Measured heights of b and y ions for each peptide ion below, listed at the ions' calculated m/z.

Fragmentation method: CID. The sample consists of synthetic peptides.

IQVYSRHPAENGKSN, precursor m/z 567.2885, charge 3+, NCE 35
203.108 | 26 y4(2+)
220.093 | 32 y2
242.150 | 236 b2
341.218 | 86 b3
348.188 | 6 y3
360.170 | 15 y7(2+)
405.209 | 19 y4
408.696 | 389 y8(2+)
442.741 | 138 b7(2+)
477.225 | 49 y9(2+)
491.267 | 56 b8(2+)
504.282 | 11 b4
519.252 | 125 y5
526.785 | 133 b9(2+)
591.307 | 65 b10(2+)
591.314 | 65 b5
598.792 | 106 y11(2+)
648.295 | 93 y6
648.328 | 93 b11(2+)
676.839 | 71 b12(2+)
680.324 | 602 y12(2+)
719.332 | 43 y7
729.858 | 1000 y13(2+)
740.886 | 420 b13(2+)
747.415 | 36 b6
784.402 | 129 b14(2+)
793.887 | 141 y14(2+)
816.385 | 87 y8
884.474 | 264 b7
953.444 | 18 y9
1052.564 | 1 b9
1109.545 | 2 y10
1181.606 | 2 b10

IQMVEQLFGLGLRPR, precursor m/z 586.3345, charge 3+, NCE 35
175.119 | 2 y1
242.150 | 86 b2
272.172 | 1 y2
299.693 | 4 y5(2+)
356.235 | 4 y6(2+)
373.190 | 22 b3
384.746 | 11 y7(2+)
428.273 | 2 y3
458.280 | 11 y8(2+)
472.259 | 15 b4
514.822 | 21 y9(2+)
541.357 | 7 y4
578.851 | 22 y10(2+)
598.378 | 2 y5
601.301 | 3 b5
643.372 | 111 y11(2+)
692.907 | 151 y12(2+)
711.462 | 3 y6
729.360 | 2 b6
743.416 | 23 b13(2+)
758.427 | 1000 y13(2+)
768.484 | 2 y7
822.456 | 77 y14(2+)
842.444 | 4 b7
915.552 | 1 y8
989.512 | 1 b8
1046.534 | 1 b9
1159.618 | 1 b10

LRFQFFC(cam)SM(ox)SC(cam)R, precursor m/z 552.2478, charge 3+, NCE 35
168.078 | 1 y2(2+)
175.119 | 79 y1
209.134 | 2 b3(2+)
211.594 | 15 y3(2+)
270.192 | 58 b2
273.163 | 13 b4(2+)
285.112 | 45 y4(2+)
328.628 | 220 y5(2+)
335.150 | 98 y2
346.698 | 108 b5(2+)
408.643 | 371 y6(2+)
417.261 | 67 b3
420.232 | 798 b6(2+)
422.182 | 449 y3
482.178 | 381 y7(2+)
500.247 | 831 b7(2+)
543.763 | 375 b8(2+)
545.319 | 271 b4
555.712 | 4 y8(2+)
569.217 | 235 y4
617.281 | 282 b9(2+)
619.741 | 12 y9(2+)
656.249 | 1000 y5
660.797 | 122 b10(2+)
692.388 | 484 b5
693.275 | 257 y10(2+)
740.812 | 59 b11(2+)
771.326 | 27 y11(2+)
816.280 | 762 y6
839.456 | 329 b6
963.348 | 91 y7
999.487 | 97 b7
1086.519 | 16 b8
1110.417 | 4 y8

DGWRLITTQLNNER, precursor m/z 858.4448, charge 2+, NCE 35
304.162 | 2 y2
359.135 | 3 b3
418.204 | 4 y3
472.253 | 2 b8(2+)
488.246 | 1 y8(2+)
515.236 | 13 b4
532.247 | 7 y4
536.283 | 1 b9(2+)
601.330 | 1 y10(2+)
628.320 | 11 b5
645.331 | 10 y5
649.846 | 2 b11(2+)
679.381 | 7 y11(2+)
706.868 | 2 b12(2+)
741.404 | 16 b6
771.389 | 3 b13(2+)
772.421 | 7 y12(2+)
773.390 | 11 y6
800.931 | 1000 y13(2+)
842.452 | 8 b7
874.438 | 13 y7
943.500 | 4 b8
975.485 | 41 y8
1071.558 | 11 b9
1088.569 | 26 y9
1184.642 | 11 b10
1201.654 | 36 y10
1298.685 | 7 b11
1357.755 | 1 y11
1412.728 | 3 b12
1541.771 | 18 b13
1543.834 | 1 y12

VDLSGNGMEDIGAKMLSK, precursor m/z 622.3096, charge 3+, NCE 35
215.103 | 95 b2
234.145 | 4 y2
328.187 | 45 b3
339.204 | 3 y6(2+)
347.229 | 12 y3
367.715 | 8 y7(2+)
415.219 | 43 b4
424.257 | 78 y8(2+)
472.240 | 17 b5
478.269 | 16 y4
481.771 | 21 y9(2+)
546.292 | 45 y10(2+)
586.283 | 28 b6
606.364 | 30 y5
611.812 | 22 y11(2+)
640.323 | 100 y12(2+)
643.305 | 7 b7
677.401 | 5 y6
694.330 | 3 b14(2+)
697.344 | 83 y13(2+)
725.855 | 600 y14(2+)
734.423 | 28 y7
759.850 | 12 b15(2+)
769.371 | 777 y15(2+)
774.345 | 23 b8
825.913 | 1000 y16(2+)
847.507 | 12 y8
859.908 | 7 b17(2+)
883.427 | 255 y17(2+)
903.388 | 3 b9
1018.415 | 18 b10
1091.577 | 1 y10
1222.617 | 1 y11
1279.638 | 2 y12

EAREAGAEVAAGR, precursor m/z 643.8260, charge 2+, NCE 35
201.087 | 3 b2
232.140 | 9 y2
303.178 | 17 y3
337.185 | 1 y7(2+)
343.167 | 2 b7(2+)
357.188 | 48 b3
374.215 | 40 y4
401.214 | 1 y9(2+)
407.688 | 4 b8(2+)
457.222 | 16 b9(2+)
465.736 | 1 y10(2+)
473.283 | 171 y5
486.231 | 27 b4
492.741 | 4 b10(2+)
528.259 | 2 b11(2+)
543.786 | 27 y11(2+)
556.770 | 6 b12(2+)
557.268 | 17 b5
579.305 | 1000 y12(2+)
602.326 | 44 y6
614.289 | 18 b6
673.363 | 30 y7
685.326 | 29 b7
730.384 | 123 y8
801.421 | 139 y9
814.369 | 139 b8
913.437 | 57 b9
930.464 | 118 y10
984.474 | 54 b10
1055.512 | 34 b11
1086.565 | 1 y11
1112.533 | 50 b12
1157.602 | 1 y12

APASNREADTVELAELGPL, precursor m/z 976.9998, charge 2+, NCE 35
286.176 | 74 y3
327.166 | 9 b4
399.260 | 158 y4
441.209 | 16 b5
507.236 | 2 b10(2+)
528.303 | 145 y5
597.310 | 51 b6
599.340 | 190 y6
621.291 | 122 b12(2+)
677.833 | 237 b13(2+)
712.424 | 238 y7
713.352 | 246 b14(2+)
726.353 | 179 b7
777.873 | 1000 b15(2+)
797.390 | 293 b8
834.415 | 659 b16(2+)
841.467 | 454 y8
857.436 | 44 y16(2+)
862.926 | 668 b17(2+)
892.955 | 25 y17(2+)
911.453 | 235 b18(2+)
912.417 | 414 b9
940.535 | 125 y9
941.481 | 83 y18(2+)
1013.465 | 182 b10
1041.583 | 131 y10
1112.533 | 717 b11
1156.610 | 37 y11
1227.647 | 37 y12
1241.576 | 469 b12
1354.660 | 650 b13
1356.689 | 30 y13
1425.697 | 735 b14
1512.790 | 15 y14
1554.740 | 556 b15
1626.833 | 9 y15
1667.823 | 393 b16
1713.865 | 9 y16
1724.845 | 619 b17
1784.902 | 5 y17
1821.898 | 2 b18

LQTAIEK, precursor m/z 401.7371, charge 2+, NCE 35
147.113 | 14 y1
230.642 | 1 y4(2+)
242.150 | 326 b2
276.155 | 20 y2
281.166 | 1 y5(2+)
343.198 | 30 b3
345.195 | 32 y6(2+)
389.239 | 20 y3
414.235 | 5 b4
460.277 | 64 y4
527.319 | 8 b5
561.324 | 1000 y5
656.361 | 15 b6
689.383 | 87 y6

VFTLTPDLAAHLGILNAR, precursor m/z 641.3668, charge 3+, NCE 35
180.603 | 1 y3(2+)
237.145 | 1 y4(2+)
246.156 | 14 y2
247.144 | 59 b2
322.198 | 1 y6(2+)
348.192 | 43 b3
360.199 | 13 y3
378.740 | 9 y7(2+)
447.269 | 14 y8(2+)
461.276 | 26 b4
473.283 | 17 y4
482.788 | 33 y9(2+)
518.307 | 16 y10(2+)
562.324 | 41 b5
574.849 | 295 y11(2+)
583.814 | 11 b11(2+)
586.367 | 20 y5
632.362 | 157 y12(2+)
643.389 | 37 y6
659.376 | 14 b6
668.867 | 6 b13(2+)
680.888 | 655 y13(2+)
725.409 | 5 b14(2+)
731.412 | 513 y14(2+)
756.473 | 48 y7
774.403 | 18 b7
781.951 | 7 b15(2+)
787.954 | 164 y15(2+)
838.478 | 1000 y16(2+)
838.972 | 1000 b16(2+)
874.491 | 3 b17(2+)
893.532 | 11 y8
912.012 | 33 y17(2+)
958.524 | 4 b9
964.569 | 6 y9
1029.562 | 12 b10
1035.606 | 1 y10
1148.690 | 4 y11
1263.717 | 1 y12

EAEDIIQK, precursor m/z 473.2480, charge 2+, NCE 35
147.113 | 302 y1
201.087 | 27 b2
275.171 | 450 y2
330.130 | 12 b3
373.208 | 148 y6(2+)
388.255 | 1000 y3
445.157 | 10 b4
501.340 | 373 y4
558.241 | 14 b5
616.366 | 401 y5
671.325 | 16 b6
745.409 | 126 y6
799.383 | 35 b7
816.446 | 3 y7

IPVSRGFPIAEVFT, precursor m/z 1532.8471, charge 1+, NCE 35
495.245 | 1 y4
553.346 | 131 b5
566.282 | 7 y5
610.367 | 35 b6
679.366 | 1 y6
757.436 | 98 b7
776.419 | 56 y7
854.488 | 18 b8
923.487 | 25 y8
967.572 | 72 b9
980.509 | 9 y9
1038.609 | 111 b10
1136.610 | 105 y10
1167.652 | 1000 b11
1223.642 | 197 y11
1266.720 | 145 b12
1322.710 | 338 y12
1413.789 | 593 b13
1419.763 | 64 y13

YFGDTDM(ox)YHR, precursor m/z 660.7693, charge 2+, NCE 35
311.139 | 188 b2
312.178 | 115 y2
368.160 | 64 b3
369.155 | 14 y5(2+)
419.679 | 108 y6(2+)
475.241 | 103 y3
477.193 | 40 y7(2+)
483.187 | 212 b4
505.703 | 817 y8(2+)
579.238 | 537 y9(2+)
584.235 | 50 b5
622.277 | 262 y4
699.262 | 104 b6
737.304 | 188 y5
838.351 | 510 y6
846.297 | 33 b7
953.378 | 123 y7
1009.361 | 42 b8
1010.400 | 1000 y8
1146.420 | 170 b9
1157.468 | 35 y9

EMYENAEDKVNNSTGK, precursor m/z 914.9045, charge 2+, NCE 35
261.090 | 25 b2
305.182 | 102 y3
392.214 | 214 y4
424.154 | 116 b3
424.235 | 116 y8(2+)
506.257 | 243 y5
546.270 | 24 y10(2+)
553.196 | 62 b4
581.789 | 111 y11(2+)
605.258 | 30 b10(2+)
620.300 | 537 y6
638.810 | 590 y12(2+)
662.280 | 51 b11(2+)
667.239 | 65 b5
703.331 | 257 y13(2+)
719.301 | 460 b12(2+)
719.368 | 460 y7
738.276 | 160 b6
762.817 | 61 b13(2+)
784.863 | 644 y14(2+)
813.341 | 59 b14(2+)
841.852 | 221 b15(2+)
847.463 | 822 y8
850.383 | 1000 y15(2+)
867.319 | 60 b7
962.490 | 475 y9
982.346 | 197 b8
1091.533 | 372 y10
1110.441 | 40 b9
1162.570 | 395 y11
1209.509 | 264 b10
1276.613 | 371 y12
1323.552 | 137 b11
1405.655 | 58 y13
1437.595 | 118 b12
1524.627 | 89 b13
1568.719 | 36 y14
1625.675 | 55 b14
1682.696 | 25 b15
1699.759 | 13 y15

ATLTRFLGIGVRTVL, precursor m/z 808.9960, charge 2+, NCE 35
231.170 | 5 y2
286.176 | 10 b3
332.218 | 5 y3
379.250 | 36 y7(2+)
387.224 | 21 b4
402.242 | 7 b7(2+)
464.303 | 9 y9(2+)
487.295 | 11 b9(2+)
488.319 | 56 y4
543.325 | 107 b5
565.340 | 56 b11(2+)
587.388 | 67 y5
615.888 | 46 y11(2+)
643.391 | 416 b12(2+)
644.409 | 323 y6
666.411 | 78 y12(2+)
690.393 | 77 b6
693.914 | 212 b13(2+)
722.954 | 55 y13(2+)
743.449 | 1000 b14(2+)
757.493 | 94 y7
773.477 | 65 y14(2+)
803.477 | 11 b7
814.515 | 250 y8
860.499 | 73 b8
927.599 | 208 y9
973.583 | 292 b9
1030.604 | 119 b10
1074.667 | 373 y10
1129.673 | 138 b11
1230.768 | 11 y11
1285.774 | 6 b12
1331.816 | 4 y12
1386.822 | 8 b13
1444.900 | 3 y13
1485.890 | 9 b14